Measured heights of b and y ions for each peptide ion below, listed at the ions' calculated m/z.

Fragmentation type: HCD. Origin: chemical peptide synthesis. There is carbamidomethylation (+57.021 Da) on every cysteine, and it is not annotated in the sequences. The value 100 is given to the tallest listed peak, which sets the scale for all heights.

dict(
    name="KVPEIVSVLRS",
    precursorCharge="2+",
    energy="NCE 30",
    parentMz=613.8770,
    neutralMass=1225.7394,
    mzs=[228.171,262.151,375.235,474.303,500.295,549.830,561.336,660.404,773.488,902.531,999.583,1098.652],
    intensities=[17,1,3,3,100,6,16,18,20,8,76,4],
    annotation=["b2","y2","y3","y4","y9^2+","y10^2+","y5","y6","y7","y8","y9","y10"]
)

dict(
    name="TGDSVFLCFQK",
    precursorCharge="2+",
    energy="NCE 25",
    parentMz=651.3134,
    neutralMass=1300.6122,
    mzs=[147.113,159.076,274.103,275.171,361.135,421.715,422.240,460.204,471.249,582.270,607.272,695.354,720.356,842.423,880.387,941.491,1028.523,1143.550,1155.514,1200.572],
    intensities=[8,13,27,5,16,1,11,13,1,31,5,32,3,100,2,18,17,11,2,4],
    annotation=["y1","b2","b3","y2","b4","y6^2+","y3","b5","y7^2+","y4","b6","y5","b7","y6","b8","y7","y8","y9","b10","y10"]
)

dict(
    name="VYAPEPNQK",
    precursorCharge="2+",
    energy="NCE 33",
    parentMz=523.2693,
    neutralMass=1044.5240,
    mzs=[147.113,263.139,275.171,334.176,356.685,389.214,392.203,486.267,615.310,712.362,783.400,946.463],
    intensities=[7,67,5,8,38,5,6,100,9,65,44,7],
    annotation=["y1","b2","y2","b3","y6^2+","y3","y7^2+","y4","y5","y6","y7","y8"]
)

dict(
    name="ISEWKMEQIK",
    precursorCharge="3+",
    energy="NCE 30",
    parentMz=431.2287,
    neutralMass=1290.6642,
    mzs=[147.113,201.123,260.197,388.255,388.720,481.760,517.298,546.281,589.797,648.339,776.433,962.513],
    intensities=[33,14,18,7,9,40,17,10,100,67,43,24],
    annotation=["y1","b2","y2","y3","y6^2+","y7^2+","y4","y8^2+","y9^2+","y5","y6","y7"]
)

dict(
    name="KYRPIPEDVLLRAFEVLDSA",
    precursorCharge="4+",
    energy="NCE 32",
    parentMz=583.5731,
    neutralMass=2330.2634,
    mzs=[177.087,292.114,329.705,378.232,442.753,448.267,500.267,517.972,549.801,566.995,606.343,610.009,617.346,643.031,658.404,662.885,719.069,740.935,776.454,849.988,884.499,914.509,964.044,999.526,1020.586,1078.099,1098.594],
    intensities=[37,4,2,2,3,2,13,2,14,5,7,56,3,9,6,1,2,4,4,10,2,100,56,4,5,6,1],
    annotation=["y2","y3","b5^2+","b6^2+","b7^2+","b3","b8^2+","b13^3+","b9^2+","b14^3+","b10^2+","b15^3+","y11^2+","b16^3+","b5","b11^2+","b18^3+","b12^2+","b13^2+","b14^2+","b7","b15^2+","b16^2+","b8","b17^2+","b18^2+","b9"]
)

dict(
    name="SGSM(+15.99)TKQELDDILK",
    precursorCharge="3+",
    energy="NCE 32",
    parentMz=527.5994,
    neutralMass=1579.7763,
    mzs=[145.061,147.113,232.093,260.197,304.639,358.713,368.668,373.281,379.128,423.234,433.190,480.176,488.308,489.732,547.245,551.311,601.835,603.335,604.759,608.271,675.353,716.419,718.869,736.329,747.379,845.461,865.372,973.520,1093.483,1101.615,1202.663,1208.510,1321.594],
    intensities=[75,67,19,57,2,4,6,33,9,1,9,6,38,3,3,18,33,100,15,9,39,70,69,14,63,45,18,26,1,5,6,8,1],
    annotation=["b2","y1","b3","y2","b6^2+","y6^2+","b7^2+","y3","b4","y7^2+","b8^2+","b5","y4","b9^2+","b10^2+","y9^2+","y10^2+","y5","b11^2+","b6","y11^2+","y6","y12^2+","b7","y13^2+","y7","b8","y8","b10","y9","y10","b11","b12"]
)

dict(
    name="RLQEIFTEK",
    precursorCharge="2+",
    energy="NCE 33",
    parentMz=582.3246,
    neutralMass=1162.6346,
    mzs=[147.113,276.155,377.203,444.751,524.271,527.294,637.356,640.378,787.446,888.494,1017.536],
    intensities=[100,37,36,6,16,47,10,78,71,45,80],
    annotation=["y1","y2","y3","b7^2+","y4","b4","y5","b5","b6","b7","b8"]
)